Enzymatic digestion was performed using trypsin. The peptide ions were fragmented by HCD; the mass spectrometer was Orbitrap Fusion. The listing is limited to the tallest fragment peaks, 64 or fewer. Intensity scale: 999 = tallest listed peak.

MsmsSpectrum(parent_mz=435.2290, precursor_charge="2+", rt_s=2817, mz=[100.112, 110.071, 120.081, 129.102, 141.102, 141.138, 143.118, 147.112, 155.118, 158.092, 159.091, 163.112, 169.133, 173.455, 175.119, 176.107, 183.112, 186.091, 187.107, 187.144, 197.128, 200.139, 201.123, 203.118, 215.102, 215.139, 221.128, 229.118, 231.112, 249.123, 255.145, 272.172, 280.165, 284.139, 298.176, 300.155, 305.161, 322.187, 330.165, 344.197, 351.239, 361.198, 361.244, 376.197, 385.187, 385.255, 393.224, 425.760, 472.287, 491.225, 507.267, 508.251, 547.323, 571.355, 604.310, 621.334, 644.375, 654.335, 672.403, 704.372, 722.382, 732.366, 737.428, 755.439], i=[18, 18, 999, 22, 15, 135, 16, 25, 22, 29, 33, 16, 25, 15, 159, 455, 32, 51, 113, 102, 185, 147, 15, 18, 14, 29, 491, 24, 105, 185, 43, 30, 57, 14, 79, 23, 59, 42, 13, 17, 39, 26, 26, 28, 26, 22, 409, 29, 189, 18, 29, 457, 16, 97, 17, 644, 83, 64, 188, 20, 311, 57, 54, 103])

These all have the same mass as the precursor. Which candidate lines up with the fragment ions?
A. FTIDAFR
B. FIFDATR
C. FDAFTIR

Candidate A: FTIDAFR. The matched b and y ions number 7 for A, 2 for B and 2 for C.

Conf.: confident
Explained peaks: {"175.119": "y1", "322.187": "y2", "393.224": "y3", "508.251": "y4", "621.334": "y5", "722.382": "y6", "249.123": "b2", "158.092": "y1-NH3", "305.161": "y2-NH3", "376.197": "y3-NH3", "491.225": "y4-NH3", "604.310": "y5-NH3", "704.372": "y6-H2O", "231.112": "b2-H2O", "344.197": "b3-H2O", "221.128": "a2", "187.144": "TI-CO internal", "197.128": "TI-H2O internal", "201.123": "ID-CO internal", "215.139": "TI internal", "229.118": "ID internal", "300.155": "IDA internal", "330.165": "TID internal", "120.081": "imm F"}